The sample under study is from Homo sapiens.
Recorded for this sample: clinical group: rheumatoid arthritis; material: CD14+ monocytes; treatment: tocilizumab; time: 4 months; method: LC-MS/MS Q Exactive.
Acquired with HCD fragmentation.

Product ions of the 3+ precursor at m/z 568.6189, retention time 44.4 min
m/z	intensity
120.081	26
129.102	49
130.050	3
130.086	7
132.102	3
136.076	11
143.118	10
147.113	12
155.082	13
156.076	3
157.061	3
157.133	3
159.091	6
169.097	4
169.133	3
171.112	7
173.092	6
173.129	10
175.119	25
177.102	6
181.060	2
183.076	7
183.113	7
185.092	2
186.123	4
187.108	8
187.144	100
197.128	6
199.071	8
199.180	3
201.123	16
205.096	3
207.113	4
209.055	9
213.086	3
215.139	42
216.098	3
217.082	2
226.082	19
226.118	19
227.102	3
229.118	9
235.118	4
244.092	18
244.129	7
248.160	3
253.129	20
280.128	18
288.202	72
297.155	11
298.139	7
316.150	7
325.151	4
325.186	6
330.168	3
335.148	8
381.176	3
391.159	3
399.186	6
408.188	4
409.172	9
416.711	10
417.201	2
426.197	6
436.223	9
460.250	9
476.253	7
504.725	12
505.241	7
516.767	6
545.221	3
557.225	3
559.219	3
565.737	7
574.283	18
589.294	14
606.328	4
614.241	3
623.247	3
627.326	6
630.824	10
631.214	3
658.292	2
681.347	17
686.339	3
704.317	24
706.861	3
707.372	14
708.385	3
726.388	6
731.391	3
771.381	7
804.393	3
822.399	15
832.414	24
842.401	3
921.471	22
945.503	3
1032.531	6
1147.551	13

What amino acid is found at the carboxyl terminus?
R (arginine).

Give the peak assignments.
175.119 [y1], 216.098 [a2], 226.082 [b2-H2O], 244.092 [b2], 288.202 [y2], 298.139 [int(IDS-H2O)], 316.150 [int(IDS)], 325.151 [b3-H2O], 330.168 [int(TID)], 416.711 [y7^2], 426.197 [b4-H2O], 460.250 [y4], 516.767 [y9^2], 574.283 [y10^2], 589.294 [y5], 630.824 [y11^2], 681.347 [y12^2], 704.317 [y6], 832.414 [y7], 945.503 [y8], 1032.531 [y9], 1147.551 [y10]

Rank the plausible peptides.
{"ENVTIDSIKDEGDLR": "confident"}

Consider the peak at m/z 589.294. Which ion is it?
The peak at m/z 589.294 is y5: the last 5 residues (EGDLR), charge 1+.